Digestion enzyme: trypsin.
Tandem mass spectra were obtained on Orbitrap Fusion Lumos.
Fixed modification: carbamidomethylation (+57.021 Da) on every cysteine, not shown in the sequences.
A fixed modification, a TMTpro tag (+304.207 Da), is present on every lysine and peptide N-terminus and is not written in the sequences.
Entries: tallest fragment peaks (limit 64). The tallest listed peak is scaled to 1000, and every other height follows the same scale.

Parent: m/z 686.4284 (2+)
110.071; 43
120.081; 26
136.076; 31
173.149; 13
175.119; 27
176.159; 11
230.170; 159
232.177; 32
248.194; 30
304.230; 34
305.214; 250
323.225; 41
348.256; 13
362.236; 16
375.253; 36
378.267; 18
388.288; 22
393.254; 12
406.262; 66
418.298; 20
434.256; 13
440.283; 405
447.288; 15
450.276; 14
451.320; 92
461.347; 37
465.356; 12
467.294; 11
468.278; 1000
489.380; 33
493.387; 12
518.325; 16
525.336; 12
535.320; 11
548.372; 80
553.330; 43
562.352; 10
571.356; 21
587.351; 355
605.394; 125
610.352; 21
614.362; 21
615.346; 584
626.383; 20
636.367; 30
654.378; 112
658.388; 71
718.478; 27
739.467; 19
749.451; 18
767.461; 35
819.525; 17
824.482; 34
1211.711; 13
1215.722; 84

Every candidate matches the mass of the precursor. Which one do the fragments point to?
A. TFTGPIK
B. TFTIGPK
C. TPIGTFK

Option: B; peptide: TFTIGPK. Looking at matched b and y ions, we get 6 for A, 10 for B and 2 for C.

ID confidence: secure
Ions assigned:
120.081	F immonium
305.214	tag ion
378.267	a1
406.262	b1
451.320	y1
525.336	a2
535.320	b2-H2O
548.372	y2
553.330	b2
605.394	y3
626.383	a3
636.367	b3-H2O
654.378	b3
718.478	y4
739.467	a4
749.451	b4-H2O
767.461	b4
819.525	y5
824.482	b5